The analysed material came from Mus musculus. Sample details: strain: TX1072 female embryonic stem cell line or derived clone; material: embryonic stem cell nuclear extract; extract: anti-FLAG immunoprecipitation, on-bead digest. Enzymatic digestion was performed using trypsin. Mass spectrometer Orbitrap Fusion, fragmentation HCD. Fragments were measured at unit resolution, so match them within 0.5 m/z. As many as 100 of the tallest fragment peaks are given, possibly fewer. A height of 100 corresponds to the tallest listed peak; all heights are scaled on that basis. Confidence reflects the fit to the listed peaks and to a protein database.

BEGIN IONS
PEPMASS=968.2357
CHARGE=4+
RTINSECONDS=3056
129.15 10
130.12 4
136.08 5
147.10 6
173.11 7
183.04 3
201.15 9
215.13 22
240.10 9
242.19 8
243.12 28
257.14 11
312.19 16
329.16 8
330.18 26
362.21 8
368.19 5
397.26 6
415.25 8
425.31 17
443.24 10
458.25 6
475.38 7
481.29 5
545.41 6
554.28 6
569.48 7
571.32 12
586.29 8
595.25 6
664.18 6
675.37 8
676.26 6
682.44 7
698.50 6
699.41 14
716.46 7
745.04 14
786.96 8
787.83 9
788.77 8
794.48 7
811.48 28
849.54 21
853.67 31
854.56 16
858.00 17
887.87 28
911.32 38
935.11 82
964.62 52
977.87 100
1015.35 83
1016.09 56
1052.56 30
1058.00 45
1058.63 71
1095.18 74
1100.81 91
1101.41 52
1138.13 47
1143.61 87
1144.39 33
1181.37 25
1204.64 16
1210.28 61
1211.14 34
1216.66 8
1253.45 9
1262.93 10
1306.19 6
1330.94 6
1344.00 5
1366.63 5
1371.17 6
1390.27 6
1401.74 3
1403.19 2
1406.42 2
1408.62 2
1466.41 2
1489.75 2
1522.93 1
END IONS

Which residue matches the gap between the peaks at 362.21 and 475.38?
The gap is 113.17, which matches leucine or isoleucine (L/I), residue mass 113.08.

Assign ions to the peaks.
129.15 -> y(1)-H2O | 147.10 -> y(1) | 215.13 -> a(2) | 243.12 -> b(2) | 257.14 -> y(2)-H2O | 312.19 -> b(3)-H2O | 330.18 -> b(3) | 362.21 -> y(3) | 415.25 -> a(4) | 425.31 -> b(4)-H2O | 443.24 -> b(4) | 458.25 -> y(4)-NH3 | 475.38 -> y(4) | 554.28 -> b(5)-NH3 | 571.32 -> b(5) | 586.29 -> y(5)-H2O | 675.37 -> y(6) | 682.44 -> b(6)-NH3 | 699.41 -> b(6) | 745.04 -> y(13)^2 | 787.83 -> y(21)^3 | 794.48 -> y(14)^2 | 811.48 -> y(22)^3 | 849.54 -> y(23)^3 | 887.87 -> y(24)^3 | 911.32 -> y(25)^3 | 935.11 -> y(26)^3 | 977.87 -> y(27)^3 | 1015.35 -> y(28)^3 | 1058.00 -> y(29)^3 | 1100.81 -> y(30)^3 | 1143.61 -> y(31)^3 | 1210.28 -> y(33)^3 | 1306.19 -> b(24)^2 | 1330.94 -> y(24)^2 | 1401.74 -> y(26)^2

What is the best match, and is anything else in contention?
1. LESLQQQLQAANDARDNAQTSVTQAQQEKAELSQK	99%

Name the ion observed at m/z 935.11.
The annotation at m/z 935.11 is y(26)^3, which stands for the last 26 residues (AANDARDNAQTSVTQAQQEKAELSQK), charge 3+.

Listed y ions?
y1, y3, y4, y6, y13, y14, y21, y22, y23, y24, y25, y26, y27, y28, y29, y30, y31 and y33.